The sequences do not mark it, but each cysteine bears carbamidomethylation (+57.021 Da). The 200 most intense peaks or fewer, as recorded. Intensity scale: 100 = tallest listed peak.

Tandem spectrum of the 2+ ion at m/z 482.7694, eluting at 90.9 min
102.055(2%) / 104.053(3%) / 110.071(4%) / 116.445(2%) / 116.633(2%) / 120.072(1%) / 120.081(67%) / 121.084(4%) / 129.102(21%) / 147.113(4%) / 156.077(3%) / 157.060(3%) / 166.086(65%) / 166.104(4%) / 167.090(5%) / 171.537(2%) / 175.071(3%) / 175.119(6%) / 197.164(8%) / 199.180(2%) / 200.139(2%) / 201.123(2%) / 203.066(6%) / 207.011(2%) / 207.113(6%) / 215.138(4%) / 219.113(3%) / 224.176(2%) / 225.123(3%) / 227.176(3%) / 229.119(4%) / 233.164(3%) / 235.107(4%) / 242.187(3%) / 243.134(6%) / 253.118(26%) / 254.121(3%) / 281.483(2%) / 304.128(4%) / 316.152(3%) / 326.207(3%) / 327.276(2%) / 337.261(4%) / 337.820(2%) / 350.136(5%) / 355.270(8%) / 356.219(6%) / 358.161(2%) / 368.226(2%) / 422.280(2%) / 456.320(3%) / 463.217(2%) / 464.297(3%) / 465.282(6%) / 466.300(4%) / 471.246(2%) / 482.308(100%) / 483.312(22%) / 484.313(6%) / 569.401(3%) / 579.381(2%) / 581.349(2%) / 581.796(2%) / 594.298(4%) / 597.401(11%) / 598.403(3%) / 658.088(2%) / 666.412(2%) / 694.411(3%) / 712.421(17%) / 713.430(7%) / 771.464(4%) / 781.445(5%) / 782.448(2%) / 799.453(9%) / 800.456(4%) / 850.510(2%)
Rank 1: KLLELDSF (very strong, 98%)
Calculated mass: 963.5277 Da | Precursor mass error: -3.6 ppm | Intensity explained: 57% | Bond coverage: 5 of 7 | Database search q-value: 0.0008 | Precursor neutral mass: 963.524 Da | Peptide ends: one end was not made by the enzyme | Stretches of unproven order: K1-L2, E4-L5
What each peak is:
166.086: y1
253.118: y2
242.187: b2
355.270: b3
597.401: b5
712.421: b6
799.453: b7
235.107: y2-H2O
350.136: y3-H2O
463.217: y4-H2O
224.176: b2-H2O
337.261: b3-H2O
466.300: b4-H2O
579.381: b5-H2O
694.411: b6-H2O
781.445: b7-H2O
327.276: a3
569.401: a5
771.464: a7
175.071: internal DS-CO
199.180: internal LL-CO
201.123: internal LD-CO
203.066: internal DS
215.138: internal LE-CO
225.123: internal LE-H2O
227.176: internal LL
229.119: internal LD
243.134: internal LE
316.152: internal LDS
356.219: internal LLE
358.161: internal ELD
471.246: internal LELD
102.055: imm E
120.081: imm F
121.084: imm F isotope
167.090: y1 isotope
254.121: y2 isotope
598.403: b5 isotope
713.430: b6 isotope
782.448: b7-H2O isotope
800.456: b7 isotope

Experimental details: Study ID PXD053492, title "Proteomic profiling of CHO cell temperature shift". This one is from Cricetulus griseus. Proteins were proteolysed with trypsin. For these measurements the instrument was Orbitrap Eclipse and fragmentation was done by HCD.